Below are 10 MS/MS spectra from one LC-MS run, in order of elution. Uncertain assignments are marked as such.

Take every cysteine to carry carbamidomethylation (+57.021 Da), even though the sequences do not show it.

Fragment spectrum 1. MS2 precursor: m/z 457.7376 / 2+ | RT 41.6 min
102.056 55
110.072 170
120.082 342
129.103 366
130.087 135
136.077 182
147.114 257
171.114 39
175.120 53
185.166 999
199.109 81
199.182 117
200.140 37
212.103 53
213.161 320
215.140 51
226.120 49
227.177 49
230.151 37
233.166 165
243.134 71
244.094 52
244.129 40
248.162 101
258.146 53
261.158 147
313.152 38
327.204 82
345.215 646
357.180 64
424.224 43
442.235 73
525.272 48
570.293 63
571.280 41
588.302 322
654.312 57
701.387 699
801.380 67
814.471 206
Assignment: LFETYNK (99%)
Assigned peaks:
- y1 +K, 147.11
- y3 +YN, 424.22
- y4 +T, 525.27
- y6 +FE, 801.38
- b2 +LF, 261.16
- b5 +ETY, 654.31
- y1-H2O, 129.10
- y1-NH3, 130.09
- y2-NH3, 244.13
- a2, 233.17
- Imm-E, 102.06
- Imm-F, 120.08
- Imm-Y, 136.08
Apparently also in the isolation window: VLIENPTK, 2+, precursor 457.27. Ions: b2 213.16, y2 248.16, y3 345.22, y5 588.30, y6 701.39, y7 814.47

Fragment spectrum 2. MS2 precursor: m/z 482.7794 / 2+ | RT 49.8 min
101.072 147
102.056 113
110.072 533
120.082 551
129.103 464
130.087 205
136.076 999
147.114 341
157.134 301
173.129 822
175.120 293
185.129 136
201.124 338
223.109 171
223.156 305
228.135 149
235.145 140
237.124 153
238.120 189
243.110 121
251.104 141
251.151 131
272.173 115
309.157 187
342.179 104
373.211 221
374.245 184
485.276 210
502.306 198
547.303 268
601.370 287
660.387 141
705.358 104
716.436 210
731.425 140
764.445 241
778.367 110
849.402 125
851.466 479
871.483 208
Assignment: ISYVQNLK (99%)
Assigned peaks:
- y1 +K, 147.11
- y3 +NL, 374.25
- y4 +Q, 502.31
- y5 +V, 601.37
- y7 +SY, 851.47
- b2 +IS, 201.12
- b6, 705.36
- y1-H2O, 129.10
- y1-NH3, 130.09
- y4-NH3, 485.28
- a2, 173.13
- int. SY-CO, 223.11
- int. VQ, 228.14
- int. QN, 243.11
- int. SY, 251.10
- int. VQN, 342.18
- Imm-Q, 101.07
- Imm-Y, 136.08

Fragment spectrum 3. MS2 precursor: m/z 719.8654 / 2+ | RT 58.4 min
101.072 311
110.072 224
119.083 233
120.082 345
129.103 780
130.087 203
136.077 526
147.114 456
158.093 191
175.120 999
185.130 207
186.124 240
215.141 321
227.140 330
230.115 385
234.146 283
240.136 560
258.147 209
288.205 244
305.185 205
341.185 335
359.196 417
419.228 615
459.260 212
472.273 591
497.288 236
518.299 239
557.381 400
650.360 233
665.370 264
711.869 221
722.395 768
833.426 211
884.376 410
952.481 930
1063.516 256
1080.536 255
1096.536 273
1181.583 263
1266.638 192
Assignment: GSITQGTEFVNASK (99%)
Assigned peaks:
- y1 +K, 147.11
- y2 +S, 234.15
- y3 +A, 305.19
- y4 +N, 419.23
- y5 +V, 518.30
- y6 +F, 665.37
- y9 +GTE, 952.48
- y10 +Q, 1080.54
- y11 +T, 1181.58
- b3 +GSI, 258.15
- b4 +T, 359.20
- y1-H2O, 129.10
- y1-NH3, 130.09
- y10-NH3, 1063.52
- b3-H2O, 240.14
- b4-H2O, 341.19
- int. IT, 215.14
- int. TQ, 230.12
- Imm-Q, 101.07
- Imm-F, 120.08

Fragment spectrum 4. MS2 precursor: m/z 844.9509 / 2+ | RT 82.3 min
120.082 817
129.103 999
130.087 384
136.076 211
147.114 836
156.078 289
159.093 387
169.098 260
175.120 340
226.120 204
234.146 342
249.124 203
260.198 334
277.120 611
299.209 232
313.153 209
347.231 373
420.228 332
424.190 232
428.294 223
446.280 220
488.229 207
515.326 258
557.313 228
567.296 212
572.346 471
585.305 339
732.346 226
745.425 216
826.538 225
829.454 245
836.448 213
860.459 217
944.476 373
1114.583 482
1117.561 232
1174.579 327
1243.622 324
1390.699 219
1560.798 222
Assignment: KGLFEGIDEQGPASIK (99%)
Assigned peaks:
- y1 +K, 147.11
- y2 +I, 260.20
- y3 +S, 347.23
- y5 +PA, 515.33
- y6 +G, 572.35
- y8 +EQ, 829.45
- y9 +D, 944.48
- y11 +GI, 1114.58
- y12 +E, 1243.62
- y13 +F, 1390.70
- y15 +GL, 1560.80
- b3 +KGL, 299.21
- b4 +F, 446.28
- b7 +EGI, 745.43
- b8 +D, 860.46
- b10 +EQ, 1117.56
- b11 +G, 1174.58
- y1-H2O, 129.10
- y1-NH3, 130.09
- b2-NH3, 169.10
- b5-H2O, 557.31
- prec-NH3^2, 836.45
- int. GPA, 226.12
- int. FE-CO, 249.12
- int. FE, 277.12
- int. GPAS, 313.15
- Imm-F, 120.08

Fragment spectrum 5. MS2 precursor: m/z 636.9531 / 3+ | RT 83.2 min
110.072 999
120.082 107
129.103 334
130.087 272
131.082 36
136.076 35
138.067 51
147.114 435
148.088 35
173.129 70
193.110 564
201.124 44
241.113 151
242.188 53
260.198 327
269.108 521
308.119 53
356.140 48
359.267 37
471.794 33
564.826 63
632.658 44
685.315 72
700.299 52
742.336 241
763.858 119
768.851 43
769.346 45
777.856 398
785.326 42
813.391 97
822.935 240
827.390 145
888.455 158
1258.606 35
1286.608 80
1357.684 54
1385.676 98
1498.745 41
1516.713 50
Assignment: SAPDGDFAFTSLDSGEHR (60%)
Assigned peaks:
- y6, 700.30
- y7 +L, 813.39
- y4-NH3^2, 241.11
- a2, 131.08
- Imm-H, 110.07
- Imm-F, 120.08

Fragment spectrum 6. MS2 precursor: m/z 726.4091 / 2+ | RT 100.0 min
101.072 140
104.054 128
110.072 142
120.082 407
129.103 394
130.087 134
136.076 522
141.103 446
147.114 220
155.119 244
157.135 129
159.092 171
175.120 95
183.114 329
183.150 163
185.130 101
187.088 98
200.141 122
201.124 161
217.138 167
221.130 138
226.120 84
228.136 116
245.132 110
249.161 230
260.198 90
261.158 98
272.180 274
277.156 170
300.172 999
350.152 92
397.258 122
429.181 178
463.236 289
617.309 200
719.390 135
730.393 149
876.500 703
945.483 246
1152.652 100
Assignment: IWYLPGPVEHIK (99%)
Assigned peaks:
- y1 +K, 147.11
- y2 +I, 260.20
- y3 +H, 397.26
- y8, 876.50
- y10 +YL, 1152.65
- b2 +IW, 300.17
- b3 +Y, 463.24
- b6 +LPG, 730.39
- y1-H2O, 129.10
- y1-NH3, 130.09
- a2, 272.18
- int. YL-CO, 249.16
- int. YL, 277.16
- int. WY, 350.15
- int. PGPVEH, 617.31
- Imm-H, 110.07
- Imm-Y, 136.08
- Imm-W, 159.09

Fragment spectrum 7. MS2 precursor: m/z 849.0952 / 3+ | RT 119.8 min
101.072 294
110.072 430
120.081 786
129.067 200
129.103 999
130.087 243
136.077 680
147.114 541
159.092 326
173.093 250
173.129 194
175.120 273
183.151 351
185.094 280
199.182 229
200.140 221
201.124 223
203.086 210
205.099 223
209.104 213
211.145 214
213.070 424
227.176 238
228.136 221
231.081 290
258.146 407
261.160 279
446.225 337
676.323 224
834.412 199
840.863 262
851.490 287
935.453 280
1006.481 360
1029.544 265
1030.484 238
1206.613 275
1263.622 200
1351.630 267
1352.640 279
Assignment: TAEDLESGINPLVSIATTNESQQK (90%)
Assigned peaks:
- y1 +K, 147.11
- y7, 834.41
- y8 +T, 935.45
- y9 +A, 1006.48
- y11 +SI, 1206.61
- b2 +TA, 173.09
- b10, 1030.48
- y1-H2O, 129.10
- y1-NH3, 130.09
- y2-NH3, 258.15
- Imm-Q, 101.07

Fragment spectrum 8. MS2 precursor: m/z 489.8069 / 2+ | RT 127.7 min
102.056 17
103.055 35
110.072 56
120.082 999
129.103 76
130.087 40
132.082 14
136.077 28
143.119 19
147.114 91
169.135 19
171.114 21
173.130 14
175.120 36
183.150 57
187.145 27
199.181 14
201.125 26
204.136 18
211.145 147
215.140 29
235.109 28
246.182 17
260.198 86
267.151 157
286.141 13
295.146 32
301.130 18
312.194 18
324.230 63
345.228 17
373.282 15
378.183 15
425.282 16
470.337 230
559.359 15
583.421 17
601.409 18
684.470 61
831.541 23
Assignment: FFTIPLIK (99%)
Assigned peaks:
- y1 +K, 147.11
- y2 +I, 260.20
- y3 +L, 373.28
- y4 +P, 470.34
- y5 +I, 583.42
- y6 +T, 684.47
- y7 +F, 831.54
- b2 +FF, 295.15
- y1-H2O, 129.10
- y1-NH3, 130.09
- b3-H2O, 378.18
- a2, 267.15
- int. IP-CO, 183.15
- int. TI-CO, 187.15
- int. IP, 211.15
- int. TI, 215.14
- int. TIP, 312.19
- int. IPL, 324.23
- Imm-F, 120.08

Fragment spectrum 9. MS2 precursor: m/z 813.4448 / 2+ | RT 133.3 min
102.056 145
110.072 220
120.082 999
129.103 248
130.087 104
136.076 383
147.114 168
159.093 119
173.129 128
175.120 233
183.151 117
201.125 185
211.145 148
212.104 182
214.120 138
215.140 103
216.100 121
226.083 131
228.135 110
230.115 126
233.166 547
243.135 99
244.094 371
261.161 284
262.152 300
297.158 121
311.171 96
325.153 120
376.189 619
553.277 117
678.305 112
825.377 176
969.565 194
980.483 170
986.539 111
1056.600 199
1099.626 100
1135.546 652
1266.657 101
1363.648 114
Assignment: ENVNISPEAIDALLK (90%)
Assigned peaks:
- y1 +K, 147.11
- y9, 969.57
- y10 +S, 1056.60
- b2 +EN, 244.09
- y1-H2O, 129.10
- y1-NH3, 130.09
- b2-H2O, 226.08
- b3-H2O, 325.15
- a1, 102.06
- a2, 216.10
Apparently also in the isolation window: FIDLPNVFVSDDSR, 2+, precursor 812.41. Ions: y1 175.12, b2 261.16, y2 262.15, b3 376.19, y6 678.31, y7 825.38, y12 1363.65

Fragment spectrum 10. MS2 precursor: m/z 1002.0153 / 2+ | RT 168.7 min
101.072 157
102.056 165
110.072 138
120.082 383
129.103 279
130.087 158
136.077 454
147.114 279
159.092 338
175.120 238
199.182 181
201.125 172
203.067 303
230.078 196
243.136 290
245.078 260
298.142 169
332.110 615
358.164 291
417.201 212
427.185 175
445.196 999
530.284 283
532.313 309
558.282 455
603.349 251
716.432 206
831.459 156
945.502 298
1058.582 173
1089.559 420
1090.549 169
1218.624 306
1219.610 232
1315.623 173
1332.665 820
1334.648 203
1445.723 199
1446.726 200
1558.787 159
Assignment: ISDELINCLNDLASNLAK (99%)
Assigned peaks:
- y1 +K, 147.11
- y5, 532.31
- y6 +A, 603.35
- y7 +L, 716.43
- y8 +D, 831.46
- y9 +N, 945.50
- y10 +L, 1058.58
- y11 +C, 1218.62
- y12 +N, 1332.67
- b2 +IS, 201.13
- b4 +DE, 445.20
- b5 +L, 558.28
- y1-H2O, 129.10
- y1-NH3, 130.09
- y12-NH3, 1315.62
- b3-H2O, 298.14
- b4-H2O, 427.19
- a4, 417.20
- a5, 530.28
- int. SD, 203.07
- int. ND, 230.08
- int. EL, 243.14
- int. DE, 245.08
- int. SDE, 332.11
- int. DEL, 358.16
- Imm-E, 102.06

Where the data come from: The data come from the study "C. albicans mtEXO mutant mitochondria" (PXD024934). This sample is of Candida albicans origin. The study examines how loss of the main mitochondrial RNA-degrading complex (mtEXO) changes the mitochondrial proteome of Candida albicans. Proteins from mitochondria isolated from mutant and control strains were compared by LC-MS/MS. Sample details: material: isolated mitochondria; extract: FASP trypsin digest. Proteolysis was carried out with trypsin. Instrument and fragmentation method: LTQ Orbitrap Elite, HCD.